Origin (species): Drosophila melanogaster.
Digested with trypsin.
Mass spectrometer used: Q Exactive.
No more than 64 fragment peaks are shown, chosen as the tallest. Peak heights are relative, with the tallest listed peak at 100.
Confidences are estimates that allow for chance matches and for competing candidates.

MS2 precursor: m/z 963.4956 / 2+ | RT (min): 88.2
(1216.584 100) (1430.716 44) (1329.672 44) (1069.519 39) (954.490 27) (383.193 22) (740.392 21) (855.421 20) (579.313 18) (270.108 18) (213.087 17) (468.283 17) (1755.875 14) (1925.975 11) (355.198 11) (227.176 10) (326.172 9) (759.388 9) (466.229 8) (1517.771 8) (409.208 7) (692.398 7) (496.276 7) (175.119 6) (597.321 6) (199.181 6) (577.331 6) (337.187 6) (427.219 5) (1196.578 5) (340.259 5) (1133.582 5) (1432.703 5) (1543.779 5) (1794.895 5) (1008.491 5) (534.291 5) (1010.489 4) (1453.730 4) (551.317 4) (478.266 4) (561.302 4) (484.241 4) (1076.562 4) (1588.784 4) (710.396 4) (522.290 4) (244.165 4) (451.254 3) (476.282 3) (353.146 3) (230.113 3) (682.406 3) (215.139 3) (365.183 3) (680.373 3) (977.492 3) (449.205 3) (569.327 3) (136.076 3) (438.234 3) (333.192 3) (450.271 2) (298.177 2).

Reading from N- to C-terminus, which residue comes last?
Arginine, symbol R.

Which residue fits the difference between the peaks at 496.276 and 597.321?
Difference 101.045, in line with threonine (T) (residue mass 101.048).

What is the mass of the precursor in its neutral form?
Applying (m/z − 1.00728) × 2 yields 1924.977 Da.

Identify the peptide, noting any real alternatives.
IGPDLTIFDVDYTTTVR (99%)

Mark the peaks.
175.119 is y1; 476.282 is y4; 577.331 is y5; 740.392 is y6; 855.421 is y7; 954.490 is y8; 1069.519 is y9; 1216.584 is y10; 1329.672 is y11; 1430.716 is y12; 1543.779 is y13; 1755.875 is y15; 383.193 is b4; 496.276 is b5; 597.321 is b6; 1794.895 is y16-18; 365.183 is b4-18; 478.266 is b5-18; 579.313 is b6-18; 692.398 is b7-18; 1432.703 is b13-18; 355.198 is a4; 468.283 is a5; 569.327 is a6; 1925.975 is p; 213.087 is PD internal; 215.139 is LT internal; 270.108 is GPD internal; 326.172 is PDL internal; 427.219 is PDLT internal; 136.076 is immonium Y

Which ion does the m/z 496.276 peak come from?
m/z 496.276 is identified as b5, representing the first 5 residues (IGPDL), charge 1+.

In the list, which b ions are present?
b4, b5 and b6.

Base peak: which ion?
Peak at m/z 1216.584, assigned y10: the last 10 residues (FDVDYTTTVR), charge 1+.

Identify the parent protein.
RING-type E3 ubiquitin transferase (Kpc1, Q9VFC4), residues 90 to 106.